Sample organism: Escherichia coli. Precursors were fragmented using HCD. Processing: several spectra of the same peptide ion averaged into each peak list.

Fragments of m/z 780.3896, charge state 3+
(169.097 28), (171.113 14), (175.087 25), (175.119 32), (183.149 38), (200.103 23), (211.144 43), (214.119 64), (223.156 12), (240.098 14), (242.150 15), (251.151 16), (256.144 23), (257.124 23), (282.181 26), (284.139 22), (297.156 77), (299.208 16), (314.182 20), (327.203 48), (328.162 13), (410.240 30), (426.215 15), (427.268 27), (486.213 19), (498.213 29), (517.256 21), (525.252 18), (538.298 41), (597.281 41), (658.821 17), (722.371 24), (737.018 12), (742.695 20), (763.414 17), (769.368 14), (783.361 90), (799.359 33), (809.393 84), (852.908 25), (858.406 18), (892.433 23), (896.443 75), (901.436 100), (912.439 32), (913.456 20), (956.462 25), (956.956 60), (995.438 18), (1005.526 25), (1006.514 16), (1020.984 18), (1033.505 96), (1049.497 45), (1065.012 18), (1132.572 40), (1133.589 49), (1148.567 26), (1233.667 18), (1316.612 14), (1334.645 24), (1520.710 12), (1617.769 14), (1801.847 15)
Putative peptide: LPAQQPSPWW[Oxidation]VHLWVC[Carbamidomethyl]YR (confidence 75%) or LPAQQPSPWWVH[Oxidation]LWVC[Carbamidomethyl]YR (confidence 15%)
Species: Escherichia coli
Fragment matches, taking the likeliest candidate:
175.12: y1
498.21: y3
597.28: y4
783.36: y5
896.44: y6
1033.51: y7
517.26: y7²⁺
1132.57: y8
1334.65: y9
1617.77: y11
809.39: y11²⁺
852.91: y12²⁺
1801.85: y13
901.44: y13²⁺
1065.01: y16²⁺
742.70: y17³⁺
211.14: b2
282.18: b3
410.24: b4
538.30: b5
892.43: y13-H2O²⁺
956.46: y14-H2O²⁺
956.96: y14-NH3²⁺
1020.98: y15-NH3²⁺
183.15: a2
169.10: int. PA
200.10: int. AQ
223.16: int. HL-CO
251.15: int. HL
256.14: int. PW-CO
257.12: int. QQ
284.14: int. PW
297.16: int. PAQ
328.16: int. AQQ
486.21: int. PWW[Oxidation]
769.37: int. PSPWW[Oxidation]V
1133.59: y8 isotope